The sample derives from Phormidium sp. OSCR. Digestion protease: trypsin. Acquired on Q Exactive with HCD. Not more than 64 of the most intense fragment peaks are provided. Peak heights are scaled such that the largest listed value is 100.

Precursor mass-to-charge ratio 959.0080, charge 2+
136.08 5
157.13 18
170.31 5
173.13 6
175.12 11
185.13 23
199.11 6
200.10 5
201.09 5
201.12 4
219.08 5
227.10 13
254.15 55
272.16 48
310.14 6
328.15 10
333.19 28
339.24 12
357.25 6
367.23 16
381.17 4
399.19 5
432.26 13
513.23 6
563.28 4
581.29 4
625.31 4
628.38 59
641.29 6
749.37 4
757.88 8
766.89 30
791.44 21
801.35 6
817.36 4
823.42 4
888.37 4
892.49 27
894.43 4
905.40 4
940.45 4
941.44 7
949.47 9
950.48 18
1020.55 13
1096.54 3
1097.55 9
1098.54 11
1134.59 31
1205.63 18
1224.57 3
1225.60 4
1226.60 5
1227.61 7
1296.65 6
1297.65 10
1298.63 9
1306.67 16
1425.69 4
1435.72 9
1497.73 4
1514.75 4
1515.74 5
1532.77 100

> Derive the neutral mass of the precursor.
1916.001 Da, from (m/z − 1.00728) × 2.

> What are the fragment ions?
mz,ion
175.12,y1 +R
333.19,y3 +GT
432.26,y4 +V
628.38,y6 +PV
791.44,y7 +Y
892.49,y8 +T
1020.55,y9 +Q
1134.59,y10 +N
1205.63,y11 +A
1306.67,y12 +T
1435.72,y13 +E
1532.77,y14 +P
766.89,y14++
823.42,y15++ +I
185.13,b2 +AL
272.16,b3 +S
1514.75,y14-H2O
1515.74,y14-NH3
757.88,y14-H2O++
254.15,b3-H2O
367.23,b4-H2O
157.13,a2
173.13,internal LS-CO
199.11,internal PE-CO
201.12,internal LS
227.10,internal PE
310.14,internal PET-H2O
328.15,internal PET
399.19,internal PETA
513.23,internal PETAN
641.29,internal PETANQ
136.08,immonium Y

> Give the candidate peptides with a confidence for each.
ALSIPETANQTYPVVGTR
Confidence: 0.99